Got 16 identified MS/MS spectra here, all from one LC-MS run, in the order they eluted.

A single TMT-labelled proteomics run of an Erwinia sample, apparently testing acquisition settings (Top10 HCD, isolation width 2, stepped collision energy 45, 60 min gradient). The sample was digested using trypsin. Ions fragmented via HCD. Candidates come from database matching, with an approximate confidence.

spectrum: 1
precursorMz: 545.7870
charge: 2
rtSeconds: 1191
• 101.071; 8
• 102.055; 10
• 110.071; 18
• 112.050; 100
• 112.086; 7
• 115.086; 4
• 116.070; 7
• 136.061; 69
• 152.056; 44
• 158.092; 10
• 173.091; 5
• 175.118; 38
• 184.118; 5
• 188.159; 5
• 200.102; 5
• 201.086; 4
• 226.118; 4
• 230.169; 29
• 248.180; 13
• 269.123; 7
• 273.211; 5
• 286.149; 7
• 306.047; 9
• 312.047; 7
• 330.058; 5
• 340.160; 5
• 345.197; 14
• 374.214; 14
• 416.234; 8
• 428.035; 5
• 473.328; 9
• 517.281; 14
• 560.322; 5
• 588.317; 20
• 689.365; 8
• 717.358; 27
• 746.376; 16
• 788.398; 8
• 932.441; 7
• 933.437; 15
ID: [+229.1629]-DATAEAQR - 90%
Elemental formula: C41[13C]4H76N13[15N]O17
Theoretical neutral mass: 1089.5617 Da
What each peak is:
mz,ion
101.07,imm Q
102.06,imm E
112.09,imm R-NH3
158.09,y1-NH3
175.12,y1
230.17,cleaved tag
286.15,y2-NH3
345.20,b1
374.21,y3
416.23,b2
517.28,b3
560.32,a4
588.32,b4
689.37,a5
717.36,b5
746.38,y7
788.40,b6

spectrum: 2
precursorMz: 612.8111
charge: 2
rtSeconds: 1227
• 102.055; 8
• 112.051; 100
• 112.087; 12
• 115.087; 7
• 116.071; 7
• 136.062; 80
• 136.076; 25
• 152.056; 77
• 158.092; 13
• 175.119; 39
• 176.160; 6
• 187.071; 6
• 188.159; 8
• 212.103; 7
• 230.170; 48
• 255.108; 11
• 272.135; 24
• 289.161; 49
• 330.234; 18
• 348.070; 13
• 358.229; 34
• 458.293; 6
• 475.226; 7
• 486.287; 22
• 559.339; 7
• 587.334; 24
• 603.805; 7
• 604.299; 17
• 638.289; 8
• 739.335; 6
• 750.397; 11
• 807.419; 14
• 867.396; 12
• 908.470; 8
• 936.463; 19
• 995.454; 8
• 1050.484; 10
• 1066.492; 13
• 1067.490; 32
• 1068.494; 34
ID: [+229.1629]-QQTYGENR - 90%
Elemental formula: C48[13C]4H82N15[15N]O18
Theoretical neutral mass: 1223.6098 Da
What each peak is:
mz,ion
102.06,imm E
112.09,imm R-NH3
136.08,imm Y
158.09,y1-NH3
175.12,y1
187.07,internal-GE
230.17,cleaved tag
272.14,y2-NH3
289.16,y2
330.23,a1
358.23,b1
458.29,a2
475.23,y4
486.29,b2
559.34,a3
587.33,b3
603.81,precursor-H2O^2
604.30,precursor-NH3^2
638.29,y5
739.34,y6
750.40,b4
807.42,b5
867.40,y7
908.47,a6
936.46,b6

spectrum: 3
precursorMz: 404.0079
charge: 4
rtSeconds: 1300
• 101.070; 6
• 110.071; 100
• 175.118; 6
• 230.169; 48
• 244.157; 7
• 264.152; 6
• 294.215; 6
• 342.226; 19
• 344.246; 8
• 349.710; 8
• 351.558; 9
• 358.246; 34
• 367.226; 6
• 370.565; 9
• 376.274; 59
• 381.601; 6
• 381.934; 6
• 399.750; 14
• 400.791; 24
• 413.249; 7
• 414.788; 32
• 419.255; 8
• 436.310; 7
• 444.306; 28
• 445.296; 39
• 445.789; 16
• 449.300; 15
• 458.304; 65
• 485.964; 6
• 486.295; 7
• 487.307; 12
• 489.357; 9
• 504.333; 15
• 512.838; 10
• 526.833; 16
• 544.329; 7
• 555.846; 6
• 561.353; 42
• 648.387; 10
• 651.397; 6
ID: [+229.1629]-K[+229.1629]QLSHGQK[+229.1629] - 90%
Elemental formula: C63[13C]12H128N17[15N]3O18
Theoretical neutral mass: 1612.0029 Da
What each peak is:
mz,ion
101.07,imm Q
110.07,imm H
230.17,cleaved tag
244.16,y2-NH3^2
294.22,b1^2
349.71,y4^2
351.56,b5^3
358.25,b2^2
370.57,b6^3
376.27,y1
399.75,precursor-NH3^4
413.25,b7^3
414.79,b3^2
449.30,b4-H2O^2
458.30,b4^2
487.31,y2-NH3
504.33,y2
526.83,b5^2
544.33,y3-NH3
561.35,y3

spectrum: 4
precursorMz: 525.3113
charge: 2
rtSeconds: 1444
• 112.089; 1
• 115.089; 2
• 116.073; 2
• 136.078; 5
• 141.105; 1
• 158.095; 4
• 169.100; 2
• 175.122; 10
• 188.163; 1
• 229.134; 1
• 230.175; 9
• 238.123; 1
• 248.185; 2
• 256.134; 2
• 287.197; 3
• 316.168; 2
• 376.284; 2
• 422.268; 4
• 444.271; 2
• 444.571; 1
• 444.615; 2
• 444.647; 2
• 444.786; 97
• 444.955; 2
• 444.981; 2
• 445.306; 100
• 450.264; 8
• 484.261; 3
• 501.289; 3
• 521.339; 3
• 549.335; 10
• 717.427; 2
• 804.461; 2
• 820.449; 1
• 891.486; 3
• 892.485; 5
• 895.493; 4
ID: [+229.1629]-GYVPASAR - 90%
Elemental formula: C44[13C]4H77N12[15N]O13
Theoretical neutral mass: 1048.5868 Da
What each peak is:
mz,ion
112.09,imm R-NH3
136.08,imm Y
158.10,y1-NH3
175.12,y1
229.13,y2-NH3
230.18,cleaved tag
287.20,b1
316.17,y3-NH3
422.27,a2
450.26,b2
484.26,y5-NH3
501.29,y5
521.34,a3
549.34,b3
717.43,b5
804.46,b6

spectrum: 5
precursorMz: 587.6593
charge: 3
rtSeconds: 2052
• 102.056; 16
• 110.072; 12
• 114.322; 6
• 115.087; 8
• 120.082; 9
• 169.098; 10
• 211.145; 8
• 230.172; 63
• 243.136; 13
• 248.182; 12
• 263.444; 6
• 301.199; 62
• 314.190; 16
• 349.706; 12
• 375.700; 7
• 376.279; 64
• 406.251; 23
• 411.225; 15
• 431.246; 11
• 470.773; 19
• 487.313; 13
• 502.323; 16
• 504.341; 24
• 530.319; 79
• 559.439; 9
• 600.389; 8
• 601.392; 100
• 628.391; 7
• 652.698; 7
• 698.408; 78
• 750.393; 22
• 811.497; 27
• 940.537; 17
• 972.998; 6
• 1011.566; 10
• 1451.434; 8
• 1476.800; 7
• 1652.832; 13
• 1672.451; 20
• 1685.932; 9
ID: [+229.1629]-SNVPALEAC[+45.9877]PQK[+229.1629] - 90%
What each peak is:
mz,ion
102.06,imm E
169.10,internal-PA
230.17,cleaved tag
243.14,internal-LE
301.20,y3^2
375.70,y4^2
376.28,y1
411.23,y5^2
431.25,b2
487.31,y2-NH3
502.32,a3
504.34,y2
530.32,b3
601.39,y3
698.41,b5
750.39,y4
811.50,b6
940.54,b7
1011.57,b8

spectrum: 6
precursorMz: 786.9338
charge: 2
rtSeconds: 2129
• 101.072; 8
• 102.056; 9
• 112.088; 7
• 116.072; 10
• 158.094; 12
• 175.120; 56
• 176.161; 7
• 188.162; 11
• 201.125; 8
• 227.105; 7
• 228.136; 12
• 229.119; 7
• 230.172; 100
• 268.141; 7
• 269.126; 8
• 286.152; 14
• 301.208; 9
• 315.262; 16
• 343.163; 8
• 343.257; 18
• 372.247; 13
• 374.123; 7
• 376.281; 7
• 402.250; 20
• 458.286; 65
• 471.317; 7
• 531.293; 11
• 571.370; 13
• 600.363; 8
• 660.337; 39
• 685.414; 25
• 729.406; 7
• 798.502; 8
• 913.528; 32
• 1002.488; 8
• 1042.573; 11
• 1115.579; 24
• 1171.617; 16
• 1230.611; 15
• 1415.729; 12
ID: [+229.1629]-LDINLDEEVQR - 99%
Elemental formula: C64[13C]4H114N17[15N]O24
Theoretical neutral mass: 1571.8358 Da
What each peak is:
mz,ion
101.07,imm Q
102.06,imm E
112.09,imm R-NH3
158.09,y1-NH3
175.12,y1
201.13,internal-DI-CO
228.14,internal-IN
229.12,internal-DI
230.17,cleaved tag
286.15,y2-NH3
315.26,a1
343.16,internal-DIN
343.26,b1
374.12,internal-DEE
402.25,y3
458.29,b2
531.29,y4
571.37,b3
660.34,y5
685.41,b4
798.50,b5
913.53,b6
1002.49,y8
1042.57,b7
1115.58,y9
1171.62,b8
1230.61,y10

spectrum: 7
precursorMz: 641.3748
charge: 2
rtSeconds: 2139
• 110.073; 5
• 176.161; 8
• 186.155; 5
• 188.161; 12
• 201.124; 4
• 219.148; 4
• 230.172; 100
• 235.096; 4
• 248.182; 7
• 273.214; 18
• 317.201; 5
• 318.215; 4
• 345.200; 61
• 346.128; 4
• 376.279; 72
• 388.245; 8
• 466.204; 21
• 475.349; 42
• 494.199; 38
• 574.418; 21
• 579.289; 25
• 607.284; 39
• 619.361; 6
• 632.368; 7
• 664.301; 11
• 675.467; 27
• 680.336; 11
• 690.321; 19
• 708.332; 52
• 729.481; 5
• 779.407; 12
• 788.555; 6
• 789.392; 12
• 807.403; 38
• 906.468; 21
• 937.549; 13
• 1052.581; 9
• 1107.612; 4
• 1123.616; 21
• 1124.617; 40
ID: [+229.1629]-DC[+45.9877]LTVVK[+229.1629] - 90%
What each peak is:
mz,ion
201.12,internal-TV
230.17,cleaved tag
345.20,b1
376.28,y1
466.20,a2
475.35,y2
494.20,b2
574.42,y3
579.29,a3
607.28,b3
632.37,precursor-H2O^2
675.47,y4
680.34,a4
690.32,b4-H2O
708.33,b4
779.41,a5
788.56,y5
789.39,b5-H2O
807.40,b5
906.47,b6
937.55,y6

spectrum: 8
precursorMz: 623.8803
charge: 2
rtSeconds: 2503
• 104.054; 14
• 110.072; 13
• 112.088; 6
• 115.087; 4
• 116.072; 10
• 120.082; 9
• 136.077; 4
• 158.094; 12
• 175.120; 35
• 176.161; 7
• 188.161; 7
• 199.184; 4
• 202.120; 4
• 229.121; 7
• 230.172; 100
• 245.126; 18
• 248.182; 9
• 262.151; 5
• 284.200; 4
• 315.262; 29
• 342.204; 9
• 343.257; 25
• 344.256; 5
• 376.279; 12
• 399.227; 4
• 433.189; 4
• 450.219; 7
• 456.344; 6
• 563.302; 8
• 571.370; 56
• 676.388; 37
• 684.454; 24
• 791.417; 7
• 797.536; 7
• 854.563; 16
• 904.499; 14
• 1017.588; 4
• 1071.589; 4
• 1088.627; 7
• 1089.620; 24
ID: [+229.1629]-IIDILGMSR - 99%
Elemental formula: C52[13C]4H100N13[15N]O15S
Theoretical neutral mass: 1245.7318 Da
What each peak is:
mz,ion
104.05,imm M
112.09,imm R-NH3
158.09,y1-NH3
175.12,y1
229.12,internal-ID
230.17,cleaved tag
245.13,y2-NH3
262.15,y2
284.20,internal-ILG
315.26,a1
342.20,internal-IDI
343.26,b1
399.23,internal-DILG
433.19,y4-NH3
450.22,y4
456.34,b2
563.30,y5
571.37,b3
676.39,y6
684.45,b4
791.42,y7
797.54,b5
854.56,b6
904.50,y8

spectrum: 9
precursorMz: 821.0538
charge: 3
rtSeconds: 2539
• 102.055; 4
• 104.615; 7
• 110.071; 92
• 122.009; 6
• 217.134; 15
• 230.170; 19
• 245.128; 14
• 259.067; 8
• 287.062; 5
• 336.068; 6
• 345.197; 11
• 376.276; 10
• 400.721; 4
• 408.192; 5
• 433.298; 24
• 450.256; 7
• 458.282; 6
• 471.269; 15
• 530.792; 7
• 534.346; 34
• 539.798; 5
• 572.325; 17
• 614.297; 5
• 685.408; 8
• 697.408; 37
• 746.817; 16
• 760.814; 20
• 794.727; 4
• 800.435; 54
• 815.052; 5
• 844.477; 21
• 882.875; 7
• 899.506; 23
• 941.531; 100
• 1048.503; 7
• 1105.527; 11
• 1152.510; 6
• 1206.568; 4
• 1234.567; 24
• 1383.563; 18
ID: [+229.1629]-DLNLDVC[+45.9877]GEC[+45.9877]HPFYTGK[+229.1629] - 90%
What each peak is:
mz,ion
102.06,imm E
110.07,imm H
217.13,internal-PF-CO
230.17,cleaved tag
245.13,internal-PF
259.07,internal-C[+45.9877]H-CO
287.06,internal-C[+45.9877]H
336.07,internal-C[+45.9877]GE
345.20,b1
376.28,y1
408.19,internal-PFY
433.30,y2
458.28,b2
471.27,y6^2
530.79,y7-H2O^2
534.35,y3
539.80,y7^2
572.33,b3
614.30,y8^2
685.41,b4
697.41,y4
760.81,b11^2
800.44,b5
815.05,precursor-H2O^3
844.48,y5
882.88,b13^2
899.51,b6
941.53,y6
1048.50,b7
1105.53,b8
1206.57,a9
1234.57,b9
1383.56,b10

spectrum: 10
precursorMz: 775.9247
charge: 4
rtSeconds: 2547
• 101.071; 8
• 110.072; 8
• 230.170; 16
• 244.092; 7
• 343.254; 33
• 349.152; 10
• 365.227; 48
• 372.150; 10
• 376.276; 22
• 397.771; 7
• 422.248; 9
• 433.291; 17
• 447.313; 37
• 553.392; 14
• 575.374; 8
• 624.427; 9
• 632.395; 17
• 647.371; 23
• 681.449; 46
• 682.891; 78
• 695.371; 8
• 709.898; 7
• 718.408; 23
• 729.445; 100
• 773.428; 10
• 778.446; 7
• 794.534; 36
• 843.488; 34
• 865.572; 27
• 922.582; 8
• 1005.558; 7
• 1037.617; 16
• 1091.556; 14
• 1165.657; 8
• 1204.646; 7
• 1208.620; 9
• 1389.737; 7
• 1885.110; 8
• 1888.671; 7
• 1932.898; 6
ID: [+229.1629]-IPIAGIAGDQQAALYGQLC[+45.9877]VNPGQAK[+229.1629] - 90%
What each peak is:
mz,ion
101.07,imm Q
230.17,cleaved tag
244.09,internal-DQ
343.25,b1
349.15,internal-YGQ
365.23,y5^2
372.15,internal-DQQ
376.28,y1
422.25,y6^2
447.31,y2
553.39,b3
575.37,y3
624.43,b4
632.40,y4
681.45,b5
729.45,y5
794.53,b6
843.49,y6
865.57,b7
1037.62,b9
1091.56,y8
1204.65,y9

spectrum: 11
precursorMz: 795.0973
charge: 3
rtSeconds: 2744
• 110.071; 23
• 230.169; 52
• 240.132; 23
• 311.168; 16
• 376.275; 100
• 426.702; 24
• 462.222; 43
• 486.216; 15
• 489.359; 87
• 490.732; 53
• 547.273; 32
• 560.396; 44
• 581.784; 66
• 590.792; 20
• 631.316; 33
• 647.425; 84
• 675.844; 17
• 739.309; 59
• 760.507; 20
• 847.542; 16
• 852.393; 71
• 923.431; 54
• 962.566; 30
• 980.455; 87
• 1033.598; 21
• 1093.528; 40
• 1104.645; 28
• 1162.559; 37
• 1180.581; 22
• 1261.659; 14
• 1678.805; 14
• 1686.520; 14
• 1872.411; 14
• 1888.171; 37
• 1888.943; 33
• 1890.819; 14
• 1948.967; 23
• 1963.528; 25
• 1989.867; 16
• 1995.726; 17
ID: [+229.1629]-TMAC[+45.9877]GIAGLSVAADSLSAIK[+229.1629] - 90%
What each peak is:
mz,ion
230.17,cleaved tag
376.28,y1
489.36,y2
560.40,y3
647.43,y4
739.31,b5
760.51,y5
847.54,y6
852.39,b6
923.43,b7
962.57,y7
980.46,b8
1033.60,y8
1093.53,b9
1104.65,y9
1162.56,b10-H2O
1180.58,b10

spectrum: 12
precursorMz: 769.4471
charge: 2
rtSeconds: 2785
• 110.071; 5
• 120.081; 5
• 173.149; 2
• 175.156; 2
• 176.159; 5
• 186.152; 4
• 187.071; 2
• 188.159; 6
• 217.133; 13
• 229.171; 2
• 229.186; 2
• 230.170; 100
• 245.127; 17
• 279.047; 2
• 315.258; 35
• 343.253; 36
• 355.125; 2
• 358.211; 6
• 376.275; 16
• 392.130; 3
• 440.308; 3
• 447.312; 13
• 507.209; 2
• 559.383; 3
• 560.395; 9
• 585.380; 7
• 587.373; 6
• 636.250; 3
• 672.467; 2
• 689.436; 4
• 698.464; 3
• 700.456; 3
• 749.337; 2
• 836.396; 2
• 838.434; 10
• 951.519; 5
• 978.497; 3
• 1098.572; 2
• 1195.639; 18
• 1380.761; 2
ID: [+229.1629]-LPFIC[+45.9877]ELAK[+229.1629] - 90%
What each peak is:
mz,ion
120.08,imm F
217.13,internal-PF-CO
230.17,cleaved tag
245.13,internal-PF
279.05,internal-C[+45.9877]E
315.26,a1
343.25,b1
358.21,internal-PFI
376.28,y1
392.13,internal-IC[+45.9877]E
440.31,b2
447.31,y2
507.21,internal-PFIC[+45.9877]
559.38,a3
560.40,y3
587.37,b3
636.25,internal-PFIC[+45.9877]E
672.47,a4
689.44,y4
700.46,b4
749.34,internal-PFIC[+45.9877]EL
838.43,y5
951.52,y6
978.50,b6
1195.64,y8

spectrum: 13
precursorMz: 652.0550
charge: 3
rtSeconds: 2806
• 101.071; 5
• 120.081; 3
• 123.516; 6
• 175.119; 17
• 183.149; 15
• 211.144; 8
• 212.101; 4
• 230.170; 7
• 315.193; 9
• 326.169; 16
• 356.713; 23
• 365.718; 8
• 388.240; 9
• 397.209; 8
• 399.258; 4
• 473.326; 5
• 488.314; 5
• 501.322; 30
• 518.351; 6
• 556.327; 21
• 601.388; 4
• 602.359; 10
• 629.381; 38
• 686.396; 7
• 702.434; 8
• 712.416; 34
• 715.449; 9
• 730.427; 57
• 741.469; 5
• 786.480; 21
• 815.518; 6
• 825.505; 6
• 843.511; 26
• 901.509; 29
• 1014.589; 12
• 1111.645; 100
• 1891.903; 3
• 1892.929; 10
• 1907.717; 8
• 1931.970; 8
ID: [+229.1629]-TGLQTLPLDALNSLLR - 90%
Elemental formula: C84[13C]4H153N22[15N]O26
Theoretical neutral mass: 1953.1462 Da
What each peak is:
mz,ion
101.07,imm Q
175.12,y1
183.15,internal-LP-CO
211.14,internal-LP
230.17,cleaved tag
326.17,internal-PLD
388.24,b2
397.21,internal-PLDA
473.33,a3
488.31,y4
501.32,b3
556.33,y10^2
601.39,a4
602.36,y5
629.38,b4
702.43,a5
712.42,b5-H2O
715.45,y6
730.43,b5
786.48,y7
815.52,a6
825.51,b6-H2O
843.51,b6
901.51,y8
1014.59,y9
1111.65,y10

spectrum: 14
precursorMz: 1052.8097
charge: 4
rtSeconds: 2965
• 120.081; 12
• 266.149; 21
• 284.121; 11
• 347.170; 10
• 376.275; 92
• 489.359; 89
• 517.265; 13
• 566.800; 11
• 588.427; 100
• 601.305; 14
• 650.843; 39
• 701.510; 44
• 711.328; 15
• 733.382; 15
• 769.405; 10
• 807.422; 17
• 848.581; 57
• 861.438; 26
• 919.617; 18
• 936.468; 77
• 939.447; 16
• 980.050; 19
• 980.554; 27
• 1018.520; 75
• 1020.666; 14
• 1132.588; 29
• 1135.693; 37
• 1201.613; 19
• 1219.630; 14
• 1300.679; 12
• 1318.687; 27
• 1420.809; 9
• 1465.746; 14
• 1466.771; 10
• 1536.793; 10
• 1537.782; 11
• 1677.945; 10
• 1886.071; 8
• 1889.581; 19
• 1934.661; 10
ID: [+229.1629]-FIMGEEPVSVFAQGSNLVDPAIGEAGDIDTAFIVLK[+229.1629] - 90%
Elemental formula: C186[13C]8H305N41[15N]2O58S
Theoretical neutral mass: 4207.2168 Da
What each peak is:
mz,ion
120.08,imm F
284.12,internal-DPA
347.17,internal-FAQ
376.28,y1
489.36,y2
588.43,y3
701.51,y4
807.42,b5
848.58,y5
919.62,y6
936.47,b6
980.05,y17^2
980.55,y17^2 isotope
1020.67,y7
1132.59,b8
1135.69,y8
1201.61,b9-H2O
1219.63,b9
1300.68,b10-H2O
1318.69,b10
1420.81,y11
1465.75,b11
1536.79,b12

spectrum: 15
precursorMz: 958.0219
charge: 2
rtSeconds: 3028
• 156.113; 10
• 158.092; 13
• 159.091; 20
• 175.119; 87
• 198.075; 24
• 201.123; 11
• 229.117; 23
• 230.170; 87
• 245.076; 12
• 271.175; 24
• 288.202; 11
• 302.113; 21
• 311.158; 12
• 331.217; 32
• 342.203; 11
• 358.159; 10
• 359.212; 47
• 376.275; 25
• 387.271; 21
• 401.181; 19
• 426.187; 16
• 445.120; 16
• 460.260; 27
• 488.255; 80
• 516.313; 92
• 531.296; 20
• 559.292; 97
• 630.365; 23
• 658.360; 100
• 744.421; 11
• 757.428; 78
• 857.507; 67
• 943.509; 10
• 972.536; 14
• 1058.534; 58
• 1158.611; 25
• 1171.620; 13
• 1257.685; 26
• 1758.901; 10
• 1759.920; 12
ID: [+229.1629]-EEAVVWDILDEVIR - 90%
Elemental formula: C84[13C]4H140N19[15N]O27
Theoretical neutral mass: 1914.0301 Da
What each peak is:
mz,ion
158.09,y1-NH3
159.09,imm W
175.12,y1
201.12,internal-DI-CO
229.12,internal-DI
230.17,cleaved tag
245.08,internal-DE
271.18,y2-NH3
288.20,y2
302.11,internal-WD
331.22,a1
342.20,internal-DIL
358.16,internal-LDE
359.21,b1
387.27,y3
401.18,internal-VWD
460.26,a2
488.26,b2
516.31,y4
531.30,a3
559.29,b3
630.37,a4
658.36,b4
744.42,y6
757.43,b5
857.51,y7
943.51,b6
972.54,y8
1058.53,b7
1158.61,y9
1171.62,b8
1257.69,y10

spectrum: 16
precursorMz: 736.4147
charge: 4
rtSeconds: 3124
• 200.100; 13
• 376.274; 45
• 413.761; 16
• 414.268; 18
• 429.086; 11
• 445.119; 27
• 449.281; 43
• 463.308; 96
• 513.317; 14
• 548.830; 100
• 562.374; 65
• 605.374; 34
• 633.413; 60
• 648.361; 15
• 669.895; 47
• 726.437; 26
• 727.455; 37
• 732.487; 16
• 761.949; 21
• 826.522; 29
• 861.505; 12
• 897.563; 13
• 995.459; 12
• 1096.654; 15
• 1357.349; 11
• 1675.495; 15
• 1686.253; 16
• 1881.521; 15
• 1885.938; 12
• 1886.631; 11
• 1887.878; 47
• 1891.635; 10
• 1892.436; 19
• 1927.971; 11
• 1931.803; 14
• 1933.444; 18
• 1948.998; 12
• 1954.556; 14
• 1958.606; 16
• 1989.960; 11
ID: [+229.1629]-ALELAVAQALELASAGSDAAEVAVSK[+229.1629] - 90%
Elemental formula: C123[13C]8H222N30[15N]2O43
Theoretical neutral mass: 2941.6378 Da
What each peak is:
mz,ion
376.27,y1
463.31,y2
562.37,y3
633.41,y4
727.46,b5
732.49,y5
826.52,b6
897.56,b7
1096.65,b9